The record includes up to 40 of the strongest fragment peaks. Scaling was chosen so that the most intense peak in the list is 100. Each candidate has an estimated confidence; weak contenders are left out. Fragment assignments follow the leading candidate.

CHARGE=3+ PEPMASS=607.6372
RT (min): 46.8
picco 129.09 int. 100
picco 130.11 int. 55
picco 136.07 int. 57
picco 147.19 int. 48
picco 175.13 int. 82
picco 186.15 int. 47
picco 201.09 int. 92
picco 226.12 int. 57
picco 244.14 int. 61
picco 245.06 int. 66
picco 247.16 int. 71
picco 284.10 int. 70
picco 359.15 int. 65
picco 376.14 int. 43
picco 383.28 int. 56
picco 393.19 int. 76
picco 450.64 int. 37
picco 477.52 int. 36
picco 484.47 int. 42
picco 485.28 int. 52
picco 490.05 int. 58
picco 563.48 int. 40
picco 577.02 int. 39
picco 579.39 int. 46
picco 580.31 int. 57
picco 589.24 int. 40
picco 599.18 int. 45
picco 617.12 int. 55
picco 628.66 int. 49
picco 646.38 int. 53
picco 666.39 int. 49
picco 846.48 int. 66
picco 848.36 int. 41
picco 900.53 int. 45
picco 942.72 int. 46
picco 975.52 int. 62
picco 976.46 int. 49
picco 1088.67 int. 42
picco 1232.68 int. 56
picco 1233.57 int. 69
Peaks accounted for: {"y1": 147.19, "y5": 646.38, "y7": 846.48, "y8": 975.52, "y9": 1088.67, "y11": 1232.68, "y11²⁺": 617.12, "y12²⁺": 666.39, "b2": 247.16, "b3": 376.14, "b4": 490.05, "b5": 589.24, "y1-H2O": 129.09, "b11-H2O²⁺ or y10-H2O²⁺": 579.39, "y8 M+1": 976.46}
ID: MDENVGSLETVEELKK [confident, 99%]
Modified residues: none
Elemental formula: C76H129N19O30S
Calculated mass: 1819.8873 Da
Explained intensity: 38%
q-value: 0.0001

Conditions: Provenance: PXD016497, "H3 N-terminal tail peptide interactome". Origin (species): Xenopus laevis. Sample conditions: material: egg extract; extract: biotinylated H3.3 N-terminal tail peptide pull-down, streptavidin beads. Proteolysis: trypsin. MS/MS on Orbitrap Fusion, fragmentation by HCD. Fragment masses are of low resolution, good to about 0.5 m/z.